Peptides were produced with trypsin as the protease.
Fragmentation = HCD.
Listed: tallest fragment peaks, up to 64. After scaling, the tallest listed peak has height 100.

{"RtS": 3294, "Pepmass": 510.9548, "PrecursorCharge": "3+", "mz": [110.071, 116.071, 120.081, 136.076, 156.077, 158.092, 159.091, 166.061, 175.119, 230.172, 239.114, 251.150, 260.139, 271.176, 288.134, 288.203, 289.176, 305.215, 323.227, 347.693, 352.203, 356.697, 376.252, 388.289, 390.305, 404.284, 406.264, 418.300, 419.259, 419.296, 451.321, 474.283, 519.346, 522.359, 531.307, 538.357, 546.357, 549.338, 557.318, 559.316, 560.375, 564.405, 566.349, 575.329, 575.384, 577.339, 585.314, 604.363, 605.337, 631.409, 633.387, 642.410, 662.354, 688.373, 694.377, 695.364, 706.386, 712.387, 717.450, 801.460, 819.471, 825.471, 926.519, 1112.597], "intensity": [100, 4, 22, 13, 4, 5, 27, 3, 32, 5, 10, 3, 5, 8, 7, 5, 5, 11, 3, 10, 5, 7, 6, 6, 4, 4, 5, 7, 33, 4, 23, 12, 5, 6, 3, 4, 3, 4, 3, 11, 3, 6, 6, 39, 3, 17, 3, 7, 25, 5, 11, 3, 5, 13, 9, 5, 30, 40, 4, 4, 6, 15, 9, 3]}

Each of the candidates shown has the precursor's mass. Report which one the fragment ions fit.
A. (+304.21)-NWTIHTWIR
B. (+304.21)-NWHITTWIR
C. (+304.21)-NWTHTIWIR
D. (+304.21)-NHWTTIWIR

Candidate A. The b and y ions that match come to 13 for A, 8 for B, 9 for C and 5 for D.

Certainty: confident
Marked peaks:
| m/z | ion |
|---|---|
| 110.071 | immonium H |
| 158.092 | y1-NH3 |
| 159.091 | immonium W |
| 175.119 | y1 |
| 239.114 | internal-HT |
| 251.150 | internal-IH |
| 260.139 | internal-WT-CO |
| 271.176 | y2-NH3 |
| 288.134 | internal-WT |
| 288.203 | y2 |
| 305.215 | tag ion |
| 347.693 | y5-H2O++ |
| 356.697 | y5++ |
| 419.259 | b1 |
| 474.283 | y3 |
| 557.318 | y4-H2O |
| 575.329 | y4 |
| 577.339 | a2 |
| 605.337 | b2 |
| 688.373 | b3-H2O |
| 694.377 | y5-H2O |
| 695.364 | y5-NH3 |
| 706.386 | b3 |
| 712.387 | y5 |
| 801.460 | b4-H2O |
| 819.471 | b4 |
| 825.471 | y6 |
| 926.519 | y7 |
| 1112.597 | y8 |